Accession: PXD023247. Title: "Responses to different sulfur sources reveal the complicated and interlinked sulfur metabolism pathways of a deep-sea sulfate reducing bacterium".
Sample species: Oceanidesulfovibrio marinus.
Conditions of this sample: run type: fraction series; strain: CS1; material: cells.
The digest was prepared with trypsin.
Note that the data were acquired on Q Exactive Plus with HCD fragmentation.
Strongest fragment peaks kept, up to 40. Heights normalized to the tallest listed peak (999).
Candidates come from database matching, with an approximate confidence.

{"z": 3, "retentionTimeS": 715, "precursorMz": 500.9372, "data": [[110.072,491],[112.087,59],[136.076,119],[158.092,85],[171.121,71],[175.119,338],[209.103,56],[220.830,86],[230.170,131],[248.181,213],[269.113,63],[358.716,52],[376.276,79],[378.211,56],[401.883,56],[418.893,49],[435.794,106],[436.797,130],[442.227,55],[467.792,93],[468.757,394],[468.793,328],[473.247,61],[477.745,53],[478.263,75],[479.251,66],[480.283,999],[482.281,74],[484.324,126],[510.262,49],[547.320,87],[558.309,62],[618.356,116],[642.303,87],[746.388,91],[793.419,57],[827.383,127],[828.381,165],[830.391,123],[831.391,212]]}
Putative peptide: [TMT6plex]-VGGDTSHAAITSR
Confidence: favoured
Also possible: none found
Measured neutral mass: 1499.790 Da
Peak labels: 110.072: Imm-H, 112.087: Imm-R-NH3, 158.092: y(1)-NH3, 175.119: y(1), 230.170: cleaved tag, 378.211: y(7)(2+), 442.227: b(7)(2+), 477.745: b(8)(2+), 547.320: y(5), 558.309: b(4), 618.356: y(6), 746.388: b(6)